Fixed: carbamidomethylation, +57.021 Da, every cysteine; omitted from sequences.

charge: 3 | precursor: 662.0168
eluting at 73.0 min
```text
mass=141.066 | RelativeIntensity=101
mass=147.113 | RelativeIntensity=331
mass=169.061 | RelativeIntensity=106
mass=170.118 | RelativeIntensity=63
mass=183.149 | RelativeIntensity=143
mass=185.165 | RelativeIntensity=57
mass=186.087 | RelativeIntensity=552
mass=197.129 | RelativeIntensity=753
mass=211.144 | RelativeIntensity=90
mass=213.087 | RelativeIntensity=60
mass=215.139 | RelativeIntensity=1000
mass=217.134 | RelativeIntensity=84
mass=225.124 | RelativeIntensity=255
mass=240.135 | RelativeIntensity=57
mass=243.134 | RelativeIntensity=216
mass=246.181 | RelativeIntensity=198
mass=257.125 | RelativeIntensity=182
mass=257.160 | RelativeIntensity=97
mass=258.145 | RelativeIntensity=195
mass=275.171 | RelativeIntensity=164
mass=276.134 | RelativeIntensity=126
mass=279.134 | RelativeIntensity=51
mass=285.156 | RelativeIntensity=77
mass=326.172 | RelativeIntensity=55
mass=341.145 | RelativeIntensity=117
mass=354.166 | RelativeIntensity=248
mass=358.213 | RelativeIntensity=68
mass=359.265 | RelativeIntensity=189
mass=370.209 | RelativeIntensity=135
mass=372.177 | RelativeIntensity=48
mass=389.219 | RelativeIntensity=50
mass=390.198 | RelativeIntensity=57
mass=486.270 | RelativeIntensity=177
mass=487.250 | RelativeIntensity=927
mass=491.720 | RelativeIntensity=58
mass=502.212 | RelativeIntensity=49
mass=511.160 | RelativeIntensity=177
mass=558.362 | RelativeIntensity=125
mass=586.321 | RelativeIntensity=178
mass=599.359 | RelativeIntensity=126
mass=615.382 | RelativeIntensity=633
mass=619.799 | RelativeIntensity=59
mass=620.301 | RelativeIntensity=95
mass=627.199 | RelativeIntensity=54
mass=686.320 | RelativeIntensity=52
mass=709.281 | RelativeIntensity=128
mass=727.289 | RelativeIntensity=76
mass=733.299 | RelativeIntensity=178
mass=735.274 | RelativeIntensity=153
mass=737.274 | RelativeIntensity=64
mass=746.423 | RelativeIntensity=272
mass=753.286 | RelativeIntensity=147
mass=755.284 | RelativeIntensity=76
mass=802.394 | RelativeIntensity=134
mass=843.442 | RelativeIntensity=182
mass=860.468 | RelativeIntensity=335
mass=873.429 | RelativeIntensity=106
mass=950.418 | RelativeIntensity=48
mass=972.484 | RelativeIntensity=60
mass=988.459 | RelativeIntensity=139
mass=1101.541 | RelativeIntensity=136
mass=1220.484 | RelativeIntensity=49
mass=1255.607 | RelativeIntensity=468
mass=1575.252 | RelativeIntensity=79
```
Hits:
  ANVPIFQILDASEVPDQK, 99%
Mods: none; Elemental formula: C89H142N22O29; Error: -1.4 ppm; Explained intensity: 33%; Bond coverage: 11 of 17; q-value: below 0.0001; Measured neutral mass: 1983.029 Da
Labelled peaks:
```text
mass=141.066 | RelativeIntensity=101 | annotation=none
mass=147.113 | RelativeIntensity=331 | annotation=y1
mass=169.061 | RelativeIntensity=106 | annotation=b2-NH3
mass=170.118 | RelativeIntensity=63 | annotation=none
mass=183.149 | RelativeIntensity=143 | annotation=none
mass=185.165 | RelativeIntensity=57 | annotation=none
mass=186.087 | RelativeIntensity=552 | annotation=b2
mass=197.129 | RelativeIntensity=753 | annotation=none
mass=211.144 | RelativeIntensity=90 | annotation=none
mass=213.087 | RelativeIntensity=60 | annotation=none
mass=215.139 | RelativeIntensity=1000 | annotation=none
mass=217.134 | RelativeIntensity=84 | annotation=none
mass=225.124 | RelativeIntensity=255 | annotation=none
mass=240.135 | RelativeIntensity=57 | annotation=none
mass=243.134 | RelativeIntensity=216 | annotation=none
mass=246.181 | RelativeIntensity=198 | annotation=none
mass=257.125 | RelativeIntensity=182 | annotation=none
mass=257.160 | RelativeIntensity=97 | annotation=a3
mass=258.145 | RelativeIntensity=195 | annotation=y2-NH3
mass=275.171 | RelativeIntensity=164 | annotation=y2
mass=276.134 | RelativeIntensity=126 | annotation=none
mass=279.134 | RelativeIntensity=51 | annotation=none
mass=285.156 | RelativeIntensity=77 | annotation=b3
mass=326.172 | RelativeIntensity=55 | annotation=int EVP
mass=341.145 | RelativeIntensity=117 | annotation=int PDQ
mass=354.166 | RelativeIntensity=248 | annotation=none
mass=358.213 | RelativeIntensity=68 | annotation=int PIF
mass=359.265 | RelativeIntensity=189 | annotation=none
mass=370.209 | RelativeIntensity=135 | annotation=none
mass=372.177 | RelativeIntensity=48 | annotation=none
mass=389.219 | RelativeIntensity=50 | annotation=int IFQ
mass=390.198 | RelativeIntensity=57 | annotation=y3
mass=486.270 | RelativeIntensity=177 | annotation=int PIFQ
mass=487.250 | RelativeIntensity=927 | annotation=y4
mass=491.720 | RelativeIntensity=58 | annotation=none
mass=502.212 | RelativeIntensity=49 | annotation=none
mass=511.160 | RelativeIntensity=177 | annotation=none
mass=558.362 | RelativeIntensity=125 | annotation=none
mass=586.321 | RelativeIntensity=178 | annotation=y5
mass=599.359 | RelativeIntensity=126 | annotation=int PIFQI
mass=615.382 | RelativeIntensity=633 | annotation=none
mass=619.799 | RelativeIntensity=59 | annotation=none
mass=620.301 | RelativeIntensity=95 | annotation=none
mass=627.199 | RelativeIntensity=54 | annotation=none
mass=686.320 | RelativeIntensity=52 | annotation=none
mass=709.281 | RelativeIntensity=128 | annotation=none
mass=727.289 | RelativeIntensity=76 | annotation=none
mass=733.299 | RelativeIntensity=178 | annotation=none
mass=735.274 | RelativeIntensity=153 | annotation=none
mass=737.274 | RelativeIntensity=64 | annotation=none
mass=746.423 | RelativeIntensity=272 | annotation=none
mass=753.286 | RelativeIntensity=147 | annotation=none
mass=755.284 | RelativeIntensity=76 | annotation=none
mass=802.394 | RelativeIntensity=134 | annotation=y7
mass=843.442 | RelativeIntensity=182 | annotation=none
mass=860.468 | RelativeIntensity=335 | annotation=none
mass=873.429 | RelativeIntensity=106 | annotation=y8
mass=950.418 | RelativeIntensity=48 | annotation=none
mass=972.484 | RelativeIntensity=60 | annotation=none
mass=988.459 | RelativeIntensity=139 | annotation=y9
mass=1101.541 | RelativeIntensity=136 | annotation=y10
mass=1220.484 | RelativeIntensity=49 | annotation=none
mass=1255.607 | RelativeIntensity=468 | annotation=none
mass=1575.252 | RelativeIntensity=79 | annotation=none
```

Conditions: Protein cleavage by trypsin. MS instrument: Q Exactive.